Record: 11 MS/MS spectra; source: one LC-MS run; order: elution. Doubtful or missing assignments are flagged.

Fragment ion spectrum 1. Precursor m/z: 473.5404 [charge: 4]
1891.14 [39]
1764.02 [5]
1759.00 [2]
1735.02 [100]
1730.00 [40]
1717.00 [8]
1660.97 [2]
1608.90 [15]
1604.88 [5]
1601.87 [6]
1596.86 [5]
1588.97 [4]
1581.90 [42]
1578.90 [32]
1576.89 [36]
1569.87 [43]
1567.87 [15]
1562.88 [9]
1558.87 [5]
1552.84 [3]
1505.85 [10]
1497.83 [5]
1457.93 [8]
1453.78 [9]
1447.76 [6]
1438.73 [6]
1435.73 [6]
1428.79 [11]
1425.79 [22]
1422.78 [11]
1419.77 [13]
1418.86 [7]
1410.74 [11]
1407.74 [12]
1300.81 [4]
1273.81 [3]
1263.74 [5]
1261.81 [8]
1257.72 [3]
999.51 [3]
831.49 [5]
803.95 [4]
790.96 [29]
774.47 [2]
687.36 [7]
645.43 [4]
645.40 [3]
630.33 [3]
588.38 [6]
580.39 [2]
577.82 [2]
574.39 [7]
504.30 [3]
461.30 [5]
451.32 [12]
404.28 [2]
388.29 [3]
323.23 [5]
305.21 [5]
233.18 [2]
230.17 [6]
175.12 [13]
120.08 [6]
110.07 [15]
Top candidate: no confident match

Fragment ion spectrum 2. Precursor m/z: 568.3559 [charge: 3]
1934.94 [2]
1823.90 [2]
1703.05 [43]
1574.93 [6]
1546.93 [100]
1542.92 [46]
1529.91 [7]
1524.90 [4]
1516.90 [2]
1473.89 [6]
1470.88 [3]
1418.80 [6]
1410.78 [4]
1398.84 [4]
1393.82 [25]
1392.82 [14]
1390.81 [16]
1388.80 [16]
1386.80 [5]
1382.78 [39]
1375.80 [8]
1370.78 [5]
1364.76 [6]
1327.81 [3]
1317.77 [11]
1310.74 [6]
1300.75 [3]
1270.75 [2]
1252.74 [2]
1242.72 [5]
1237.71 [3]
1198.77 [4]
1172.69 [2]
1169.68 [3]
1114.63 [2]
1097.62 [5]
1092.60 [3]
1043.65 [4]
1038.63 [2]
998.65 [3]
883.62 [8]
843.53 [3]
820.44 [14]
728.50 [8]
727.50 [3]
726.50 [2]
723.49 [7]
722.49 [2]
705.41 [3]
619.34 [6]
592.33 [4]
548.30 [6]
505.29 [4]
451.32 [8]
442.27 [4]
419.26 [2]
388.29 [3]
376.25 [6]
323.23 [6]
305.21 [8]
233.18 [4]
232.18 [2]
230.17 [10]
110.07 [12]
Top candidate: [+304.2071]-AESIDK[+304.2071]K[+304.2071] (prob. 90%)
Assignments: 1703.05 parent | 820.44 b(5) | 883.62 y(2) | 305.21 tag ion | 451.32 y(1) | 376.25 b(1) | 505.29 b(2) | 1198.77 y(5) | 592.33 b(3) | 705.41 b(4) | 998.65 y(3) | 1327.81 y(6) | 1252.74 b(6)

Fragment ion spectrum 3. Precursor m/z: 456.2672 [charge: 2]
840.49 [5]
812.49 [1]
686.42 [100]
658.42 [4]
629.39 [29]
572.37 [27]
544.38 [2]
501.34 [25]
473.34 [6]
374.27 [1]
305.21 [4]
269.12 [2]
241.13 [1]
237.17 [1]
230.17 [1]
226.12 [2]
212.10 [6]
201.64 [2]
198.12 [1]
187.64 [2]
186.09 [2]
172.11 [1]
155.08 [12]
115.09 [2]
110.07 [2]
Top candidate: unidentified

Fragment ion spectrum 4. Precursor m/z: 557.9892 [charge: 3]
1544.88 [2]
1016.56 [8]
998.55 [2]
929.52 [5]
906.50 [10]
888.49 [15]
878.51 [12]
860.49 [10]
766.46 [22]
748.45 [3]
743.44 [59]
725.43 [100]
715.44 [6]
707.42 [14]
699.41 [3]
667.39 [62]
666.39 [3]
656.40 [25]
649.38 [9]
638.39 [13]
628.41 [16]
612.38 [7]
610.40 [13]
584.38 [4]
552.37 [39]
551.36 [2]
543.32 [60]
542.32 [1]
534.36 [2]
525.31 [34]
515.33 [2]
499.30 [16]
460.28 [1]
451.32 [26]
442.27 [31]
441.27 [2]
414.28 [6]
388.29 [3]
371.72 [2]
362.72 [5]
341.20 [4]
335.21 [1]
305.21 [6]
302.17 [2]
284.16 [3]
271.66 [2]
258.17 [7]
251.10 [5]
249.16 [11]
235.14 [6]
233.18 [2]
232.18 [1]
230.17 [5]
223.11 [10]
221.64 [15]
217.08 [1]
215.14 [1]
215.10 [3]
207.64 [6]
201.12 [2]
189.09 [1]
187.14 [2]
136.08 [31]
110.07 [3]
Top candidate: [+304.2071]-HTLSYVDTK[+304.2071] (prob. 99%)
Assignments: 725.43 b(4)-H2O | 667.39 y(3) | 543.32 b(2) | 743.44 b(4) | 552.37 y(2) | 525.31 b(2)-H2O | 136.08 imm Y | 442.27 b(1) | 451.32 y(1) | 656.40 b(3) | 766.46 y(4) | 628.41 a(3) | 221.64 b(1)++ | 888.49 b(5)-H2O | 638.39 b(3)-H2O | 878.51 a(5) | 906.50 b(5) | 223.11 int SY-CO | 649.38 y(3)-H2O | 1016.56 y(6) | 715.44 a(4) | 414.28 a(1) | 305.21 tag ion | 929.52 y(5) | 251.10 int SY | 284.16 int TLS-H2O | 110.07 imm H | 748.45 y(4)-H2O | 215.10 int VD | 187.14 int TL-CO | 201.12 int LS | 302.17 int TLS | 534.36 y(2)-H2O | 998.55 y(6)-H2O | 515.33 a(2) | 217.08 int DT | 215.14 int TL | 189.09 int DT-CO

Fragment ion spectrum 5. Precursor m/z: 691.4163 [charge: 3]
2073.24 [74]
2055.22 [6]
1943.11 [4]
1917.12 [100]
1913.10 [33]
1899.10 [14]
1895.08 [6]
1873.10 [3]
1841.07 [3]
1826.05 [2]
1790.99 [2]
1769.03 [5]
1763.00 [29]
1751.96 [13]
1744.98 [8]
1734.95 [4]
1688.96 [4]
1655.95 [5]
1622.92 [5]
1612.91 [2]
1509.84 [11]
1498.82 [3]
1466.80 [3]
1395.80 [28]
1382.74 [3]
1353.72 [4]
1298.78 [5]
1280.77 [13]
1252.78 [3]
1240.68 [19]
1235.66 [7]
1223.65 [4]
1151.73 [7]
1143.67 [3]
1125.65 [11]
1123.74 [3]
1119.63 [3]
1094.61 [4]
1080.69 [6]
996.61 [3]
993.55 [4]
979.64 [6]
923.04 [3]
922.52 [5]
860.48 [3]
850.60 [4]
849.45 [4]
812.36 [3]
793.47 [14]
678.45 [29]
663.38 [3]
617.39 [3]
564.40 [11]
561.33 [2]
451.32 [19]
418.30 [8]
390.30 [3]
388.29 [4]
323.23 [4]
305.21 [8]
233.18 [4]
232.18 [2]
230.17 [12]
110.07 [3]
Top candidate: not identified

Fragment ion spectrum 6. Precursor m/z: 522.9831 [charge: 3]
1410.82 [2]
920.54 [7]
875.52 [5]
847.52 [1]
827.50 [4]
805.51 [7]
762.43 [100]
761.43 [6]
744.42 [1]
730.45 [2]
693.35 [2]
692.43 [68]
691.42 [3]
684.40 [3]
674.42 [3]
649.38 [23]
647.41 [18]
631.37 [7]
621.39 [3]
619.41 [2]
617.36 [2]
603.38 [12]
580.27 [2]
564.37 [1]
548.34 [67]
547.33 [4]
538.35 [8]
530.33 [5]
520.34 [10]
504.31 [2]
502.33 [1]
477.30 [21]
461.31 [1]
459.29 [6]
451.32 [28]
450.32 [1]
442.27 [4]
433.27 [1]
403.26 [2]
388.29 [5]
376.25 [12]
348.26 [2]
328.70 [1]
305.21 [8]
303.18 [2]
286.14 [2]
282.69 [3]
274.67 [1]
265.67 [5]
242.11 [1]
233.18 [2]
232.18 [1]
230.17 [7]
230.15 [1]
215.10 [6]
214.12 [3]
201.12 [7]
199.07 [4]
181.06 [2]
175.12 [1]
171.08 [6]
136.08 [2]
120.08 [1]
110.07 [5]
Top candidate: [+304.2071]-ATPSTSPGLK[+304.2071] (prob. 45%)
Assignments: 762.43 b(5) | 451.32 y(1) | 477.30 b(2) | 376.25 b(1) | 305.21 tag ion | 805.51 y(5) | 459.29 b(2)-H2O | 348.26 a(1) | 286.14 int TPS | 403.26 y(5)++ | 744.42 b(5)-H2O | 242.11 int SPG

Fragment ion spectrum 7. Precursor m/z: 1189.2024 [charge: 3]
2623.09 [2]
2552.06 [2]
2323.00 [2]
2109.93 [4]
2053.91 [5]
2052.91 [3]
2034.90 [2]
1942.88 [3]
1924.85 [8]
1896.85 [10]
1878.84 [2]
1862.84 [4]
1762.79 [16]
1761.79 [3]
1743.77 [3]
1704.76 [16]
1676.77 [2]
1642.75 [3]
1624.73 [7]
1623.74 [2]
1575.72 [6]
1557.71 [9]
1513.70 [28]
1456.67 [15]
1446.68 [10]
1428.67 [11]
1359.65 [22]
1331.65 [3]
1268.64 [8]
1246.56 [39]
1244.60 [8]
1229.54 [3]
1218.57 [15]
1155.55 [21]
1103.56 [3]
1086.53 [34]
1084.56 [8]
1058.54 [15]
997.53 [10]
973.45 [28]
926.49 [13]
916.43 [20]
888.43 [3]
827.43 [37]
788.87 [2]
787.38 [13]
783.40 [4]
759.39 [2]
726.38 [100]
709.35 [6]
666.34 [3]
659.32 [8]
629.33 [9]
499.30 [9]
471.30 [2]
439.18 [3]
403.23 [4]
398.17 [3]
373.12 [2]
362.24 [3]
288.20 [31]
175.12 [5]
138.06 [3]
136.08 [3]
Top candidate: not identified

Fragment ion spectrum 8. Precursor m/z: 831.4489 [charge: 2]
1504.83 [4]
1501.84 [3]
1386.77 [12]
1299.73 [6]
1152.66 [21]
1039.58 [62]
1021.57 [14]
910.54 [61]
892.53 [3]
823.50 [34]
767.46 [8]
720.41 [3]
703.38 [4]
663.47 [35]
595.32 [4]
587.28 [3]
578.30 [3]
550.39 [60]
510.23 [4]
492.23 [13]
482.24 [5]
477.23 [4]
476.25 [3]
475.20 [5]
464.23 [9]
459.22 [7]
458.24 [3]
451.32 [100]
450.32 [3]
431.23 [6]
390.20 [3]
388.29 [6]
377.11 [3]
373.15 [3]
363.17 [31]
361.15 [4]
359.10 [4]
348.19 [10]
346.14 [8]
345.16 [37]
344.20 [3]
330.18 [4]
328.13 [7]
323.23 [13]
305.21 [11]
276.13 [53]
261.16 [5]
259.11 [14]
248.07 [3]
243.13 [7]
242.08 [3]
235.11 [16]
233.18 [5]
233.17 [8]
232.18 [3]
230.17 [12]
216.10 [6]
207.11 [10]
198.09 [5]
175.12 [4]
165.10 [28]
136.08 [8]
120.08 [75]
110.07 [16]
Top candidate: unidentified

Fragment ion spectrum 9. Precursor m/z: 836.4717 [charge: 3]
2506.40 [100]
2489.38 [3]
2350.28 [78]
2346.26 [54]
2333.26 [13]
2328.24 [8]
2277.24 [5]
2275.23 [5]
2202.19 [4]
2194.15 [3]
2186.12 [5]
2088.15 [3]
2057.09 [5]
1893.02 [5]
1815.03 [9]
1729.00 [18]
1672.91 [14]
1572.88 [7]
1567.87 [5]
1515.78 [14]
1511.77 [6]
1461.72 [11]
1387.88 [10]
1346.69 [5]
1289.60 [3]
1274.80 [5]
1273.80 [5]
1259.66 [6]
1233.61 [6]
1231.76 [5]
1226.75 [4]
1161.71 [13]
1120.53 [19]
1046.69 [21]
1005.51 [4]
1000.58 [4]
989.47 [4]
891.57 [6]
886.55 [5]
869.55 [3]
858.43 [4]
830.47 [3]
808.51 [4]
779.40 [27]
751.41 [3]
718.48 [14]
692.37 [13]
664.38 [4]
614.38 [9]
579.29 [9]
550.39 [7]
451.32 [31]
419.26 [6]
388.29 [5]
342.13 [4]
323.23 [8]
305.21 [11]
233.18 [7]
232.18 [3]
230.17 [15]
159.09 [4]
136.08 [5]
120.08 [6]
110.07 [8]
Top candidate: [+304.2071]-NC[+57.0215]LSPEDIIDK[+304.2071]YK[+304.2071] (prob. 99%)
Assignments: 451.32 y(1) | 779.40 b(4) | 1046.69 y(3) | 1120.53 b(7) | 1729.00 y(9) | 692.37 b(3) | 1161.71 y(4) | 1461.72 b(10) | 305.21 tag ion | 1387.88 y(6) | 579.29 b(2) | 614.38 y(2) | 419.26 b(1) | 1233.61 b(8) | 136.08 imm Y | 1274.80 y(5) | 1346.69 b(9) | 2057.09 b(12) | 664.38 a(3) | 342.13 int PED | 1005.51 b(6) | 830.47 parent-H2O+++ | 751.41 a(4)

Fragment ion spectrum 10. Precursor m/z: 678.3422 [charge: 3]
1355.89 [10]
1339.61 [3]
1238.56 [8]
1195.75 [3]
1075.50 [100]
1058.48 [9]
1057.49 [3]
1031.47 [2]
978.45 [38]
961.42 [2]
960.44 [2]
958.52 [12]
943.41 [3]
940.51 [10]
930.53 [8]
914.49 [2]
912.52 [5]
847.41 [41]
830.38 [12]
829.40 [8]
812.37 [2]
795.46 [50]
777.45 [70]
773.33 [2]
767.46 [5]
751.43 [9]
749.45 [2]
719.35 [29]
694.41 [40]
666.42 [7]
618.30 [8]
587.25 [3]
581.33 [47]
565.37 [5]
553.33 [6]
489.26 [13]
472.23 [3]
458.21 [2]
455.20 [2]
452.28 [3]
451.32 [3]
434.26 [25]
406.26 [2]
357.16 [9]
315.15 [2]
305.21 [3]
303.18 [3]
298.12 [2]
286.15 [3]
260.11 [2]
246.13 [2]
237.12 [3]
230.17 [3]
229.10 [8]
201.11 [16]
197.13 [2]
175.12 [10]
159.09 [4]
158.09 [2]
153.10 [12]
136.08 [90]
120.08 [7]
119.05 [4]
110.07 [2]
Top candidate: [+304.2071]-EFLTYPMQTEWQR (prob. 99%)
Assignments: 1075.50 y(8) | 136.08 imm Y | 777.45 b(4)-H2O | 795.46 b(4) | 581.33 b(2) | 847.41 y(6) | 694.41 b(3) | 978.45 y(7) | 719.35 y(5) | 434.26 b(1) | 201.11 int PM-CO | 489.26 y(3) | 958.52 b(5) | 830.38 y(6)-NH3 | 940.51 b(5)-H2O | 175.12 y(1) | 357.16 int PMQ | 1058.48 y(8)-NH3 | 829.40 y(6)-H2O | 618.30 y(4) | 930.53 a(5) | 229.10 int PM | 1238.56 y(9) | 666.42 a(3) | 120.08 imm F | 553.33 a(2) | 767.46 a(4) | 159.09 imm W | 303.18 y(2) | 472.23 y(3)-NH3 | 286.15 y(2)-NH3 | 305.21 tag ion | 587.25 int PMQTE | 1057.49 y(8)-H2O | 1339.61 y(10) | 961.42 y(7)-NH3 | 406.26 a(1) | 315.15 int WQ | 260.11 int MQ | 773.33 int PMQTEW | 458.21 int PMQT | 960.44 y(7)-H2O | 158.09 y(1)-NH3

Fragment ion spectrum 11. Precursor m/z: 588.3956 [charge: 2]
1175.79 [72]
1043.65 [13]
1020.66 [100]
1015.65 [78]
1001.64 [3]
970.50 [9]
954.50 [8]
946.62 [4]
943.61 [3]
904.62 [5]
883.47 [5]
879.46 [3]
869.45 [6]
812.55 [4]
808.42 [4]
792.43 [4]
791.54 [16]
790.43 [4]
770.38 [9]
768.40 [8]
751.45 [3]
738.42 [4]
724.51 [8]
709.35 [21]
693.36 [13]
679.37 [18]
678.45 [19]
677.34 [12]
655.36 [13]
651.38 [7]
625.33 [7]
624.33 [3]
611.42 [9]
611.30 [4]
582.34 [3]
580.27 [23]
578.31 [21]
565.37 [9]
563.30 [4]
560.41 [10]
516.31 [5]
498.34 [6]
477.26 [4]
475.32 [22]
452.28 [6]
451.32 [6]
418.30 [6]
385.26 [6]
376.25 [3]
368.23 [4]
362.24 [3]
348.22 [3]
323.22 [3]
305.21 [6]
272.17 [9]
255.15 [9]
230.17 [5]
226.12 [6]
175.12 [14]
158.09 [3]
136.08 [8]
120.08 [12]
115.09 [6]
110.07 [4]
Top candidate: [+304.2071]-FIIIIPR (prob. 99%)
Assignments: 1175.79 parent | 678.45 b(3) | 791.54 b(4) | 175.12 y(1) | 120.08 imm F | 611.42 y(5) | 255.15 y(2)-NH3 | 565.37 b(2) | 272.17 y(2) | 724.51 y(6) | 305.21 tag ion | 498.34 y(4) | 385.26 y(3) | 452.28 b(1) | 904.62 b(5) | 368.23 y(3)-NH3 | 158.09 y(1)-NH3
Looks chimeric with: [+304.2071]-C[+57.0215]DLVTTGELFFR (3+), giving 580.27 b(2) | 582.34 y(4) | 693.36 b(3) | 768.40 y(6) | 792.43 b(4) | 869.45 y(7) | 970.50 y(8)

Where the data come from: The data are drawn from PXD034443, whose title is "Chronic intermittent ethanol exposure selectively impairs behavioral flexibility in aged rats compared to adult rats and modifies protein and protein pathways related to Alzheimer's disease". Species sampled: Rattus norvegicus. The peptides result from digestion with trypsin. Acquisition instrument: Q Exactive HF.